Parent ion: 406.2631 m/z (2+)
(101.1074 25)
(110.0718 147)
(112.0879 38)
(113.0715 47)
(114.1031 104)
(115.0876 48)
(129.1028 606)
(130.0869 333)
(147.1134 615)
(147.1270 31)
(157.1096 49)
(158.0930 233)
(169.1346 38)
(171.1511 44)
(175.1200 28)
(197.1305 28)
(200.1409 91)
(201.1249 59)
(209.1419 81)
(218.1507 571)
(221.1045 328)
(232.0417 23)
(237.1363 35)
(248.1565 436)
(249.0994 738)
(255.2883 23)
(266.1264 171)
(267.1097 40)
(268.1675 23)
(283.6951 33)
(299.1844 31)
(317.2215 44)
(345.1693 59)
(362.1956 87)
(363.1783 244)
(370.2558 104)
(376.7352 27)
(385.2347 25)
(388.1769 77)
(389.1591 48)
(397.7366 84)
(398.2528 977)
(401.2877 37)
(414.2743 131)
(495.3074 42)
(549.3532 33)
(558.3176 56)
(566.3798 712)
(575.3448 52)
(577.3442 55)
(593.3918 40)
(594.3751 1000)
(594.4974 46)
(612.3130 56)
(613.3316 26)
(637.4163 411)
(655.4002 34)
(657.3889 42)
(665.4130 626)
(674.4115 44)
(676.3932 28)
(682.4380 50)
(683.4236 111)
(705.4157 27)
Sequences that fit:
1) RAAVPVAK, probability 0.95
Mods: none
Formula: C36H66N12O9
Theoretical neutral mass: 810.5076 Da
Share of listed intensity explained: 66%
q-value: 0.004
Observed mass: 810.512 Da
Stretches of unproven order: R1-A3
Assigned peaks:
y1	147.1134
y2	218.1507
y3	317.2215
y4	414.2743
b3	299.1844
b4	398.2528
b5	495.3074
b5^2	248.1565
b6	594.3751
b7	665.4130
y1-18	129.1028
y1-17	130.0869
y2-18	200.1409
y2-17	201.1249
b6-17	577.3442
a4	370.2558
a6	566.3798
a7	637.4163
VP-28 internal	169.1346
VP internal	197.1305
AVP internal	268.1675
K immonium	101.1074
R-17 immonium	112.0879

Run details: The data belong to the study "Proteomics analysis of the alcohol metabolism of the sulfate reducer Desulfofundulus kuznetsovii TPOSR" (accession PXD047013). Source species: Desulfofundulus sp. TPOSR. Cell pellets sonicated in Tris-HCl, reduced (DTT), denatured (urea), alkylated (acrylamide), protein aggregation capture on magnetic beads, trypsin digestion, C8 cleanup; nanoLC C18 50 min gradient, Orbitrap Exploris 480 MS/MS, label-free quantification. Experimental condition: strain: TPOSR (DSM 110707); genome: GCF_011393055.1; material: cells; treatment: lactate (20 mM) as electron donor; time: mid-exponential phase. Digestion protease: trypsin. Instrument used: Orbitrap Exploris 480. Fragmentation used: HCD.